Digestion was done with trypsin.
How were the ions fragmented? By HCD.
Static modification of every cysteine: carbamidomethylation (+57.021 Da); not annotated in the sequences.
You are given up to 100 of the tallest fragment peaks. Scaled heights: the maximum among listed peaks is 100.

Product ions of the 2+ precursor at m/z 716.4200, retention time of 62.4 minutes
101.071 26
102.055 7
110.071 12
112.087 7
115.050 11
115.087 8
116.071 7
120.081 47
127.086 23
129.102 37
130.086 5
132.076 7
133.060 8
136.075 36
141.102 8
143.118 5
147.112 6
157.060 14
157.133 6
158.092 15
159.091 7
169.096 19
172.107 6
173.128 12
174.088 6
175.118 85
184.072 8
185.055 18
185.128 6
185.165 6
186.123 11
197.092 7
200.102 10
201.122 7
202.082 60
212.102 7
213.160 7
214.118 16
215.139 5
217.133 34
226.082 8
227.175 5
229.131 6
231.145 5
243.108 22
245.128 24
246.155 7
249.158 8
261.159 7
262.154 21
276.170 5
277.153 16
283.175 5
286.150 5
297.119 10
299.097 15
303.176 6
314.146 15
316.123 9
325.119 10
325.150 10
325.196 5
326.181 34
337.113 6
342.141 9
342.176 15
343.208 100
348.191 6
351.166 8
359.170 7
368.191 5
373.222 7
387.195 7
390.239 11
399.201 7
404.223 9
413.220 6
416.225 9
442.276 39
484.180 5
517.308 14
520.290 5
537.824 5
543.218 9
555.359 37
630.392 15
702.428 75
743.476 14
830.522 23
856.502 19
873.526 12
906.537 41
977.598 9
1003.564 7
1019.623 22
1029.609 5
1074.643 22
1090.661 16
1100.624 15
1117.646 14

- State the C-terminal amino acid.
  R, arginine.

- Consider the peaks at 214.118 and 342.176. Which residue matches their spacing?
  The match is glutamine (Q): gap 128.058, residue mass 128.059.

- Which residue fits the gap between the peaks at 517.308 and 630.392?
  Gap 113.084: leucine or isoleucine (L/I), residue mass 113.084.

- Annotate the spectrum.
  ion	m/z
y(1)	175.12
y(2)	246.16
y(3)	303.18
y(4)	404.22
y(5)	517.31
y(6)	630.39
y(7)	743.48
y(8)	906.54
y(9)	1019.62
y(10)	1090.66
b(2)	214.12
b(3)	342.18
y(1)-NH3	158.09
y(2)-NH3	229.13
y(3)-NH3	286.15
y(4)-NH3	387.20
b(2)-NH3	197.09
b(3)-NH3	325.15
a(2)	186.12
int NQA	314.15
int AIY	348.19
int IYL	390.24
Imm-Q	101.07
Imm-R-NH3	112.09
Imm-Y	136.08

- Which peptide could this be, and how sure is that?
  VNQAIYLLITGAR
P(correct): 99%

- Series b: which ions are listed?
  b2 and b3.

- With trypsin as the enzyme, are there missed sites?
  None.